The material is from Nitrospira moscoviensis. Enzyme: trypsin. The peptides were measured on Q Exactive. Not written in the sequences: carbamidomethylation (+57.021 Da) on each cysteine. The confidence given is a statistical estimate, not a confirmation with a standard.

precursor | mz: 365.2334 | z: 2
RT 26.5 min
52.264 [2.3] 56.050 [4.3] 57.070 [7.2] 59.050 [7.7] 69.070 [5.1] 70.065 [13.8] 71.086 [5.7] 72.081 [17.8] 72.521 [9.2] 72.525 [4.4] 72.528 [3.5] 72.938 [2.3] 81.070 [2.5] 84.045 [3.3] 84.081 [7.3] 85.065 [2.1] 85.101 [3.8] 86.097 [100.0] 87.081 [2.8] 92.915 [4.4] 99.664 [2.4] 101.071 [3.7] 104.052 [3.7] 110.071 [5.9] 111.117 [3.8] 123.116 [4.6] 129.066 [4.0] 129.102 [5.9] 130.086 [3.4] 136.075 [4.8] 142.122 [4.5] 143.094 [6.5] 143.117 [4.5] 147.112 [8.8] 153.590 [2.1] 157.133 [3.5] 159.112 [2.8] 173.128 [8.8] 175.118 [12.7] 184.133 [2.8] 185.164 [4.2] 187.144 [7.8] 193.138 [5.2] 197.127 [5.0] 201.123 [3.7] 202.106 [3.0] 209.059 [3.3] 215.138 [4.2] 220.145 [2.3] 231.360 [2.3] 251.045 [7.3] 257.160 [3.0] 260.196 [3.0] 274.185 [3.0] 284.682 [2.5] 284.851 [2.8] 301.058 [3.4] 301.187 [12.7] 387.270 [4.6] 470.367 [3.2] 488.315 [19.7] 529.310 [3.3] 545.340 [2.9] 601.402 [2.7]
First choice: AGITLVR, 0.99
Elemental formula: C32H60N10O9
Precursor error: -3.0 ppm
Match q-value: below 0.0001
From protein: Phosphoglucosamine mutase (glmM, A0A0K2GC66)
Position in protein: 308-314
Measured neutral mass: 728.452 Da
Order not fixed by the main ion series: A1-G2
Peak annotations: Imm-L/I = 86.097 | y4+ = 488.315 | Imm-V = 72.081 | y1+ = 175.118 | internal-IT-CO = 187.144 | internal-IT-H2O = 197.127 | y3+ = 387.270 | internal-IT = 215.138 | b2+ = 129.066 | a2+ = 101.071 | y2+ = 274.185 | y2-NH3+ = 257.160 | y5+ = 601.402